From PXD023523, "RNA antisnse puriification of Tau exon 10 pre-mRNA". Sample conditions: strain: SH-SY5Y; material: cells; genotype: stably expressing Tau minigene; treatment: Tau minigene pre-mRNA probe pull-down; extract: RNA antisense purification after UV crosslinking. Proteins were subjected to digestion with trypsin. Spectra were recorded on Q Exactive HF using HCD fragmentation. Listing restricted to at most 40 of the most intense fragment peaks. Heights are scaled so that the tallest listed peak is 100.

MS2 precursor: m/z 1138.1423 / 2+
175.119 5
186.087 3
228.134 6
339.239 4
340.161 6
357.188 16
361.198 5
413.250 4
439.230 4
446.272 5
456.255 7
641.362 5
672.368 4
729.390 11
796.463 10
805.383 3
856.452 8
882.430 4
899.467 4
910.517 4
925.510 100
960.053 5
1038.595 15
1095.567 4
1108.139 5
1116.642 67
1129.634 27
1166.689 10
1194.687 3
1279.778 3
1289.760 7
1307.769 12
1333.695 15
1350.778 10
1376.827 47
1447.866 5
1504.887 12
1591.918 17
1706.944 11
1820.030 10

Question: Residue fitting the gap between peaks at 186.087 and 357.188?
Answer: Here the gap is 171.101, a match for lysine (K) with carbamylation with its residue mass of 171.101.

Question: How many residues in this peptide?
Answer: The peptide is 22 residues long.

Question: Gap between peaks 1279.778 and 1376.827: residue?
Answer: The two peaks differ by 97.049; this matches proline (P), residue mass 97.053.

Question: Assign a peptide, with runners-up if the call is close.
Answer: GQK[+43.0058]VLDSGAPIKIPVGPETLGR - strong, 85%; anything else - very weak, 15%

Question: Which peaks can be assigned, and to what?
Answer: y1 = 175.119, b2 = 186.087, PIK internal = 339.239, b3-NH3 = 340.161, b3 = 357.188, b4-NH3 = 439.230, y4 = 446.272, b4 = 456.255, y6 = 672.368, y7 = 729.390, y16++ = 796.463, b9-NH3 = 882.430, b9 = 899.467, y18++ = 910.517, y9 = 925.510, y19++ = 960.053, y10 = 1038.595, precursor-NH3++ = 1129.634, y11 = 1166.689, y12 = 1279.778, b13 = 1350.778, y13 = 1376.827, y14 = 1447.866, y15 = 1504.887, y16 = 1591.918, y17 = 1706.944, y18 = 1820.030

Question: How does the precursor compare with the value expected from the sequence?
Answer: The theoretical value, m/z 1138.1421, yields a relative error of +0.2 ppm.

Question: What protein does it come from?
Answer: ATP synthase F(1) complex subunit beta, mitochondrial (ATP5F1B, P06576), residues 122 to 143.

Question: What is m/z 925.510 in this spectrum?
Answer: For m/z 925.510, the assignment is y9: the last 9 residues (PVGPETLGR), charge 1+.